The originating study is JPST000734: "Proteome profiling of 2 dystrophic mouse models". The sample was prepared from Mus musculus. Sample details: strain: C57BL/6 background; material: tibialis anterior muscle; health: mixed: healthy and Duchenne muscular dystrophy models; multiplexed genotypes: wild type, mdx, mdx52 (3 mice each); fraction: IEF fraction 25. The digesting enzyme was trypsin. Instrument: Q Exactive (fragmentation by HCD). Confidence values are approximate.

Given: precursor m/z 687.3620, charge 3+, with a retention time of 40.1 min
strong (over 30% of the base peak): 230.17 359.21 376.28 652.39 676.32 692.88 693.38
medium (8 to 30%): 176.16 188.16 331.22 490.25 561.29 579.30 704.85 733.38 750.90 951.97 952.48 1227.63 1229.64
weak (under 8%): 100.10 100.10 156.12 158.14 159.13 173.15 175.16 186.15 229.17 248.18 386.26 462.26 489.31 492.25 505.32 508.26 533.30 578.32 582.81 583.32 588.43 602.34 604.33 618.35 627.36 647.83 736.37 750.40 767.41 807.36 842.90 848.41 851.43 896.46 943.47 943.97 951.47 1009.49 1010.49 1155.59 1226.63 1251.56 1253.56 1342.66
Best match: [TMT6plex]-EMAN[Deamidated]MK[TMT6plex]EDFEK[TMT6plex] (confidence 99%)
Chemical formula: C81[13C]12H149N16[15N]3O28S2
Calculated mass: 2059.0574 Da
Explained intensity: 76%
Bonds covered: 10 of 10
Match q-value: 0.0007
From protein: Myosin-4 (Myh4, Q5SX39)
Protein positions: 852-862
Organism: Mus musculus
Precursor neutral mass: 2059.064 Da
Stretches of unproven order: none
Labelled peaks:
230.17,whole tag
676.32,b4
693.38,y7++ isotope
692.88,y7++
359.21,b1
652.39,y3
376.28,y1
490.25,b2
331.22,a1
561.29,b3
704.85,b8++
733.38,internal N[Deamidated]MK[TMT6plex]E
750.90,y8++ isotope
505.32,y2
750.40,y8++
767.41,y4
462.26,a2
896.46,y5
533.30,a3
604.33,internal N[Deamidated]MK[TMT6plex]
627.36,y6++
618.35,internal MK[TMT6plex]E
489.31,internal MK[TMT6plex]
807.36,b5
583.32,b6++ isotope
842.90,b10++
851.43,y10++
582.81,b6++
602.34,internal K[TMT6plex]ED